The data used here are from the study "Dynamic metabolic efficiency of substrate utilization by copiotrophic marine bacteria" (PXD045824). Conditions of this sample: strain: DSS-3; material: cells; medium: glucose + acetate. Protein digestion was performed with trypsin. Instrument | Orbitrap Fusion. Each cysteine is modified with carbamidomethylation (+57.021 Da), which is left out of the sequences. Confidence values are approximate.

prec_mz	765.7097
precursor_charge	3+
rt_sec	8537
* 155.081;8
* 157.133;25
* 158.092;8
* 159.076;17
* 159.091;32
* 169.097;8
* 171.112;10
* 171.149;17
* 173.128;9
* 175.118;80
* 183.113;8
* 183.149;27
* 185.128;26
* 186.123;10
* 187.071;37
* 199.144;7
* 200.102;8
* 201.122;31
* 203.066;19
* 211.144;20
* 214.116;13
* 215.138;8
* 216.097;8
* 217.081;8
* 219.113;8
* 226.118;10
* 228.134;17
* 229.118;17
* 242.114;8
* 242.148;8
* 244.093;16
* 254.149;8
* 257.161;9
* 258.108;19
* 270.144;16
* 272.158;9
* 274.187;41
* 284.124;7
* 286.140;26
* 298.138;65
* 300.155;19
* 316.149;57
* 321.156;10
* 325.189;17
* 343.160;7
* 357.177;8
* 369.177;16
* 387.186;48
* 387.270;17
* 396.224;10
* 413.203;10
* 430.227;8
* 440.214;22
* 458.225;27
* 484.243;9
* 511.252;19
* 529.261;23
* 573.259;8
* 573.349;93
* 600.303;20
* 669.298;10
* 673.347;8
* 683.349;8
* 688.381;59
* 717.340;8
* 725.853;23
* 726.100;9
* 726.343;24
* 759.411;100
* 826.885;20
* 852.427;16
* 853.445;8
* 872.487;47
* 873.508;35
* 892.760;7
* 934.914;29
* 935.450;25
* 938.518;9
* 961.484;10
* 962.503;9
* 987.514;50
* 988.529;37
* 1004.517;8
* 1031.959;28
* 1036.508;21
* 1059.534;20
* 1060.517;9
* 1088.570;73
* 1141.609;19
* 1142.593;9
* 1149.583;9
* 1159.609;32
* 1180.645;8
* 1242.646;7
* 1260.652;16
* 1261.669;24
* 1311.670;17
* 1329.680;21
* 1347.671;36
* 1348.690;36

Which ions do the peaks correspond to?
| m/z | ion |
|---|---|
| 175.118 | y1 |
| 274.187 | y2 |
| 387.270 | y3 |
| 573.349 | y4 |
| 688.381 | y5 |
| 759.411 | y6 |
| 872.487 | y7 |
| 987.514 | y8 |
| 1088.570 | y9 |
| 1159.609 | y10 |
| 1260.652 | y11 |
| 1347.671 | y12 |
| 203.066 | b2 |
| 316.149 | b3 |
| 387.186 | b4 |
| 458.225 | b5 |
| 529.261 | b6 |
| 600.303 | b7 |
| 158.092 | y1-NH3 |
| 257.161 | y2-NH3 |
| 1141.609 | y10-H2O |
| 1142.593 | y10-NH3 |
| 1242.646 | y11-H2O |
| 1329.680 | y12-H2O |
| 298.138 | b3-H2O |
| 369.177 | b4-H2O |
| 440.214 | b5-H2O |
| 511.252 | b6-H2O |
| 726.343 | b9-H2O |
| 430.227 | a5 |
| 157.133 | int(LA-CO) |
| 159.076 | int(AD-CO) |
| 173.128 | int(SL-CO) |
| 183.113 | int(SL-H2O) |
| 185.128 | int(LA) |
| 187.071 | int(AD) |
| 200.102 | int(AAG) |
| 201.122 | int(SL) |
| 214.116 | int(AAA) |
| 216.097 | int(AGS) |
| 217.081 | int(TD) |
| 229.118 | int(DL) |
| 254.149 | int(SLA-H2O) |
| 272.158 | int(SLA) |
| 300.155 | int(DLA) |
| 159.091 | W immonium |

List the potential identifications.
  DSLAAAAGSGFSTATDLADWLVR 0.99

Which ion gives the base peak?
You are looking at y6 at m/z 759.411, which corresponds to the last 6 residues (ADWLVR), charge 1+.